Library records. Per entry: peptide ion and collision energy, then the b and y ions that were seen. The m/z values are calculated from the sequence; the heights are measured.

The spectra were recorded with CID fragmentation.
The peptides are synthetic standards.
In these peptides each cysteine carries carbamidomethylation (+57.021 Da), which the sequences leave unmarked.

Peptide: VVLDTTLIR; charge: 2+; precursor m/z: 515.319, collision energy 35
-----
175.12[30] y(1)+
199.14[220] b(2)+
288.20[50] y(2)+
312.23[50] b(3)+
401.29[40] y(3)+
416.25[80] y(7)++
427.26[50] b(4)+
465.78[20] y(8)++
502.33[50] y(4)+
528.30[30] b(5)+
603.38[100] y(5)+
629.35[20] b(6)+
718.41[230] y(6)+
742.43[30] b(7)+
831.49[999] y(7)+
855.52[40] b(8)+
930.56[20] y(8)+
-----

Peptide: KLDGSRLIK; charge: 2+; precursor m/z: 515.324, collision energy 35
-----
147.11[20] y(1)+
242.19[100] b(2)+
260.20[30] y(2)+
329.19[30] b(6)++
337.22[70] y(6)++
357.21[230] b(3)+
373.28[30] y(3)+
385.73[50] b(7)++
394.73[70] y(7)++
414.23[20] b(4)+
442.27[320] b(8)++
451.28[999] y(8)++
501.27[90] b(5)+
529.38[20] y(4)+
616.41[30] y(5)+
657.37[40] b(6)+
673.44[529] y(6)+
770.45[120] b(7)+
788.46[629] y(7)+
883.54[310] b(8)+
901.55[509] y(8)+
-----

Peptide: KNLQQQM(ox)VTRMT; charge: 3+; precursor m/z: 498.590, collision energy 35
-----
242.65[29] b(4)++
243.15[43] b(2)+
251.11[87] y(2)+
304.17[58] y(5)++
306.68[130] b(5)++
356.23[174] b(3)+
370.71[348] b(6)++
377.68[319] y(6)++
407.21[188] y(3)+
441.71[304] y(7)++
444.22[739] b(7)++
484.29[420] b(4)+
505.74[87] y(8)++
508.25[970] y(4)+
544.28[101] b(9)++
569.77[246] y(9)++
607.32[999] y(5)+
612.35[275] b(5)+
622.33[565] b(10)++
626.31[174] y(10)++
683.33[72] y(11)++
687.85[941] b(11)++
740.40[159] b(6)+
754.36[434] y(6)+
882.42[29] y(7)+
887.44[43] b(7)+
-----

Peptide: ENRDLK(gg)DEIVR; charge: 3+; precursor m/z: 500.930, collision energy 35
-----
175.12[70] y(1)+
244.09[20] b(2)+
274.19[190] y(2)+
316.17[10] y(5)++
387.27[320] y(3)+
400.19[20] b(3)+
435.73[260] b(6)++
437.24[320] y(6)++
493.79[460] y(7)++
515.22[120] b(4)+
516.31[360] y(4)+
551.30[20] y(8)++
557.76[50] b(8)++
614.30[70] b(9)++
628.30[180] b(5)+
629.35[90] y(9)++
631.34[999] y(5)+
663.84[50] b(10)++
686.37[30] y(10)++
870.44[10] b(6)+
873.48[40] y(6)+
-----

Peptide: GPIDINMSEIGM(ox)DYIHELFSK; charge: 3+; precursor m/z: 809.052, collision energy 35
-----
268.17[20] b(3)+
381.21[20] y(3)+
383.19[50] b(4)+
494.30[20] y(4)+
496.28[60] b(5)+
518.78[10] y(8)++
610.32[20] b(6)+
623.34[20] y(5)+
649.81[10] y(10)++
678.32[60] y(11)++
734.86[40] y(12)++
741.36[40] b(7)+
760.40[40] y(6)+
799.38[30] y(13)++
842.90[250] y(14)++
873.48[20] y(7)+
908.42[220] y(15)++
957.43[30] b(9)+
965.44[709] y(16)++
966.43[200] b(17)++
1021.98[350] y(17)++
1022.97[100] b(18)++
1036.55[20] y(8)+
1070.52[50] b(10)+
1079.50[999] y(18)++
1127.54[20] b(11)+
1136.04[300] y(19)++
1151.57[20] y(9)+
1355.63[30] y(11)+
1468.71[10] y(12)+
-----

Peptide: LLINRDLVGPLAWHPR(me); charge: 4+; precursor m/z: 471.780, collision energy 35
-----
227.18[60] b(2)+
286.19[30] y(2)+
349.53[10] y(9)+++
419.76[20] b(7)++
423.25[20] y(3)+
445.75[40] y(7)++
454.30[10] b(4)+
515.62[70] y(13)+++
523.80[90] y(9)++
553.31[999] y(14)+++
591.01[90] y(15)+++
609.33[20] y(4)+
680.36[10] y(5)+
725.43[10] b(6)+
838.51[10] b(7)+
-----